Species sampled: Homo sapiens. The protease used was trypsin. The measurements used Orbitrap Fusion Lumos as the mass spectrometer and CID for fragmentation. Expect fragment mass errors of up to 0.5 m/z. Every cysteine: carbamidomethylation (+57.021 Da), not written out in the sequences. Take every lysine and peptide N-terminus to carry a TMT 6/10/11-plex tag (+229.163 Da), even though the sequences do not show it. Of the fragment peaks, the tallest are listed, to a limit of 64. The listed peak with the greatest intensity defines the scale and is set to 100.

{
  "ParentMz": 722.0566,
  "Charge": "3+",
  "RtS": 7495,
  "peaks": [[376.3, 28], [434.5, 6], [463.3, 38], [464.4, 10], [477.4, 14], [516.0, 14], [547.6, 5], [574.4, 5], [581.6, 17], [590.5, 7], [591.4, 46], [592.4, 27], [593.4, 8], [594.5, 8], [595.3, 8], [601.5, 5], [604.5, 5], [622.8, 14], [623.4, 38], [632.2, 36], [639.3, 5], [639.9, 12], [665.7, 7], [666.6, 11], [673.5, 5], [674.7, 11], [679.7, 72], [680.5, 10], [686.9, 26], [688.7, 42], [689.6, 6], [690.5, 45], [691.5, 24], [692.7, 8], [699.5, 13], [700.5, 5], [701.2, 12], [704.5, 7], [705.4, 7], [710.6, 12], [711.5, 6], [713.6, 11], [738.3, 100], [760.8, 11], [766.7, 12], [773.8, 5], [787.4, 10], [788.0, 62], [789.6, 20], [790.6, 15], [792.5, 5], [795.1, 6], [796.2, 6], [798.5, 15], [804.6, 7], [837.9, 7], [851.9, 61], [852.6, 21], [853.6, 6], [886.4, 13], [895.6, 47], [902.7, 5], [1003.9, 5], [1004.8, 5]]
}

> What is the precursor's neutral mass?
Neutral mass = 3 × (m/z − 1.00728) = 2163.148 Da.

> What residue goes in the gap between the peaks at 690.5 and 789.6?
The spacing of 99.1 matches valine (V), whose residue mass is 99.1.

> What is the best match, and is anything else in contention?
1. YYSSHYMTLVVQSK, near certain, 99%

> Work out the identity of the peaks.
376.3 (y1), 463.3 (y2), 591.4 (y3), 690.5 (y4), 789.6 (y5), 902.7 (y6), 516.0 (b6 2+), 581.6 (b7 2+), 632.2 (b8 2+), 688.7 (b9 2+), 738.3 (b10 2+), 787.4 (b11 2+), 851.9 (b12 2+), 574.4 (y3-NH3), 673.5 (y4-NH3), 464.4 (y2 iso1), 691.5 (y4 iso1)

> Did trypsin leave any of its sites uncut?
The peptide contains none.